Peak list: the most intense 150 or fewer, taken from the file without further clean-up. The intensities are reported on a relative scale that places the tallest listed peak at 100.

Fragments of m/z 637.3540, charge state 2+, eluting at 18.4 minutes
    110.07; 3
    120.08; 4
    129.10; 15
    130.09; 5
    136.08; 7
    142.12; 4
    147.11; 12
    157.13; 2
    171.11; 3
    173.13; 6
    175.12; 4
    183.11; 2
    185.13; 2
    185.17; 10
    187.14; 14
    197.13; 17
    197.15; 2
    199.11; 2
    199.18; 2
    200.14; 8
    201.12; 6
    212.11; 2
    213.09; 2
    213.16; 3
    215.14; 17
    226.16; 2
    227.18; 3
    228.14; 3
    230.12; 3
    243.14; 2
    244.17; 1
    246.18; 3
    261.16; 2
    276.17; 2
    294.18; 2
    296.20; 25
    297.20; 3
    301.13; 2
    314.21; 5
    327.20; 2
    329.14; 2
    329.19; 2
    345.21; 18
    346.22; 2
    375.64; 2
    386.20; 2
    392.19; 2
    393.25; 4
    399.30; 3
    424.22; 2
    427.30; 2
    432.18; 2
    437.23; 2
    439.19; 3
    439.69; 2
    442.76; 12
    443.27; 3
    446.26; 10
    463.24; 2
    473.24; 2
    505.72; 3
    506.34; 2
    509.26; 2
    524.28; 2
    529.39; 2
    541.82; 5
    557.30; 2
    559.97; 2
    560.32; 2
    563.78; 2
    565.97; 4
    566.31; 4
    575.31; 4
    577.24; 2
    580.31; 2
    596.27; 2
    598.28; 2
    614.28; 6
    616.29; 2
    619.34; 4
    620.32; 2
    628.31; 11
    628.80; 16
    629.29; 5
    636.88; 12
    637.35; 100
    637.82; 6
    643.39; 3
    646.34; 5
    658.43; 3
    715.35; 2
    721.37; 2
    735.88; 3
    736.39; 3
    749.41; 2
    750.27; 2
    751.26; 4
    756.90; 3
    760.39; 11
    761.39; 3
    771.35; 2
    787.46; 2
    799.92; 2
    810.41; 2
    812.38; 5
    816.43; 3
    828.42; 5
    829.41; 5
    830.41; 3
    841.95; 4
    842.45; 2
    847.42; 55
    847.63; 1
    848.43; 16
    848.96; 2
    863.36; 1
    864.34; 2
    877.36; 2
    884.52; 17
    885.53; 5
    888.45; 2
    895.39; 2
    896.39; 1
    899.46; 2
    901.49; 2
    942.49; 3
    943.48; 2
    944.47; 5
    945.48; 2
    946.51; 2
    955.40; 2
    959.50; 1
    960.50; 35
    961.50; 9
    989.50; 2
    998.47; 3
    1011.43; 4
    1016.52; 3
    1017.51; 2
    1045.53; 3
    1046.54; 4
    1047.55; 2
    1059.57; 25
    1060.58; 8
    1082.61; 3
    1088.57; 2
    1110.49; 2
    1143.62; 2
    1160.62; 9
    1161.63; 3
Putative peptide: ITVISNAETPTK
Confidence: very high, 99%
Other candidates: none
Mass error: +0.7 ppm; Intensity explained: 46%; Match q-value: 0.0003; Protein match: DUF1573 domain-containing protein (Celly_0580, F0RAM2); Species: Cellulophaga lytica; Precursor neutral mass: 1272.693 Da; Peptide ends: one end was not made by the enzyme; Stretches of unproven order: P10-T11
Ion assignments: 847.42 [y8], 960.50 [y9], 296.20 [b3-18], 1059.57 [y10], 345.21 [y3], 197.13 [b2-18], 215.14 [b2], 848.43 [y8 isotope], 129.10 [y1-18], 187.14 [a2], 147.11 [y1], 760.39 [y7], 185.17 [internal VI-28], 446.26 [y4], 961.50 [y9 isotope], 1160.62 [y11], 1060.58 [y10 isotope], 173.13 [internal TV-28], 201.12 [internal TV], 646.34 [y6], 130.09 [y1-17], 829.41 [y8-18], 314.21 [b3], 575.31 [y5], 1161.63 [y11 isotope], 213.16 [internal VI], 761.39 [y7 isotope], 399.30 [a4], 297.20 [b3-18 isotope], 942.49 [y9-18], 171.11 [internal TP-28], 199.11 [internal TP], 557.30 [y5-18], 346.22 [y3 isotope], 327.20 [y3-18], 943.48 [y9-17], 427.30 [b4], 183.11 [internal TV-18]

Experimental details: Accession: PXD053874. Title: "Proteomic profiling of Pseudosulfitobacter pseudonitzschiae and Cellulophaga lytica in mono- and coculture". Species listed for the study: Cellulophaga lytica and Pseudosulfitobacter pseudonitzschiae. Sample conditions: material: cells from agar colonies; medium: RMAR agar (1.2% agar). Digested with trypsin. The instrument in this experiment was Orbitrap Exploris 480; ions were fragmented by HCD.